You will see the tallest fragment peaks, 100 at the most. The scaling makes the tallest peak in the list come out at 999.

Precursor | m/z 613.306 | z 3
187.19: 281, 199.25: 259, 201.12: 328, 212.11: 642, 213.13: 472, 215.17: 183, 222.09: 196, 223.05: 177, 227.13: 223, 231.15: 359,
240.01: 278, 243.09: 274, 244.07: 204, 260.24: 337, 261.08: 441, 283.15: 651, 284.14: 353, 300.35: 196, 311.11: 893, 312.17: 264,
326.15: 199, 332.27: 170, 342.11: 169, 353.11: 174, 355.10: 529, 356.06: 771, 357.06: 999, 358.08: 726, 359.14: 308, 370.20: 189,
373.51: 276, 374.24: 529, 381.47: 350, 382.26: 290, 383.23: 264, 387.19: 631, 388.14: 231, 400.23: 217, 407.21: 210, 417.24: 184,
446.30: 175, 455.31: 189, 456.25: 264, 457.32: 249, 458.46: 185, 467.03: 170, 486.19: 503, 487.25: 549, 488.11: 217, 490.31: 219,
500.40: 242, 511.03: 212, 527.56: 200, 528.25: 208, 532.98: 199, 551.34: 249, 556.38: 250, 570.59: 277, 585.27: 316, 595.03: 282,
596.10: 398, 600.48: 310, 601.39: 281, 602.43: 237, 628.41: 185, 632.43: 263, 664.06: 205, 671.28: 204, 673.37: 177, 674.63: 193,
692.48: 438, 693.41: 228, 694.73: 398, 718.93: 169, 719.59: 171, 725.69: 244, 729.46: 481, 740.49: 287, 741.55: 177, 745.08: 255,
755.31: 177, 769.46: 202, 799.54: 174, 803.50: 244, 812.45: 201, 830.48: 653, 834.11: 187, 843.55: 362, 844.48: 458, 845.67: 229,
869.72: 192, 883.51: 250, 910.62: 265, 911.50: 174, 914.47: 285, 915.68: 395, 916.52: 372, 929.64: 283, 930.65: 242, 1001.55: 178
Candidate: AMSNM[Oxidation]GTAEVTEILINK [0.70] / AM[Oxidation]SNMGTAEVTEILINK [0.30]
Observed mass: 1836.896 Da
Assigned peaks (top candidate):
243.09,y2-H2O
261.08,y2
374.24,y3
455.31,b9++
487.25,y4
488.11,y4 iso1
600.48,y5
729.46,y6
812.45,y7-H2O
830.48,y7
929.64,y8

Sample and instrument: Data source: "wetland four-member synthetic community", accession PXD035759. Experimental condition: organism: Ruminiclostridium cellulolyticum + Desulfovibrio vulgaris + Methanospirillum hungatei + Methanosaeta concilii; strain: H10 + Hildenborough + JF-1 + GP6; material: cells (quad-culture cell pellet); medium: modified VM medium with 10 g/L cellulose. Proteins were cut into peptides with trypsin. Acquisition details: instrument LTQ Orbitrap Elite, fragmentation HCD. Fragment masses are of low resolution, good to about 0.5 m/z.